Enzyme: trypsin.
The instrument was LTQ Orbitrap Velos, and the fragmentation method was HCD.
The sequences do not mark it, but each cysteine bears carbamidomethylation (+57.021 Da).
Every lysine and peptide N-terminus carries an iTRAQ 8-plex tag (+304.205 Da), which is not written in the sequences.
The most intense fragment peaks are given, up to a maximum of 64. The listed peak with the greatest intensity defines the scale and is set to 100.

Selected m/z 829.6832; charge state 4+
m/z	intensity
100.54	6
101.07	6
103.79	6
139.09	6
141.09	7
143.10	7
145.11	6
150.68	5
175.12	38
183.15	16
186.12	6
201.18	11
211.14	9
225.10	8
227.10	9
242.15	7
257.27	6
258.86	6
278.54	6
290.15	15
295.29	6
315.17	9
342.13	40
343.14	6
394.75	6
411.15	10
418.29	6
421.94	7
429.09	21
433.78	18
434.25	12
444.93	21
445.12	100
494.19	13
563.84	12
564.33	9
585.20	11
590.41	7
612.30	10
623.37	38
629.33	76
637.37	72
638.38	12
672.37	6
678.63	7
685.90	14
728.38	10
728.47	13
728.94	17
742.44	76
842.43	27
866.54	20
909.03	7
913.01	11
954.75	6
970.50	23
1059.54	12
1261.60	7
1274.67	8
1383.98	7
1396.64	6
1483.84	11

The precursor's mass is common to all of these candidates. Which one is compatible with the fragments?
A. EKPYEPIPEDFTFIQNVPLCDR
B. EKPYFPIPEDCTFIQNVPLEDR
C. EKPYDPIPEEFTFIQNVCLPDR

Candidate B, EKPYFPIPEDCTFIQNVPLEDR. The number of matched b and y ions is 7 for A, 16 for B and 7 for C.

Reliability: near certain, 99%
Explained peaks:
Imm-Q 101.07
y(1) 175.12
int. PI-CO 183.15
int. PI 211.14
int. PE 227.10
y(2) 290.15
y(5)++ 315.17
int. PED 342.13
int. PED isotope 343.14
b(2)++ 433.78
b(1) 434.25
b(4)++ 563.84
y(5)-NH3 612.30
y(5) 629.33
b(5)++ 637.37
b(6)++ 685.90
y(6) 728.38
b(7)++ 742.44
y(7) 842.43
b(2) 866.54
b(10)++ 913.01
y(8) 970.50
b(7) 1483.84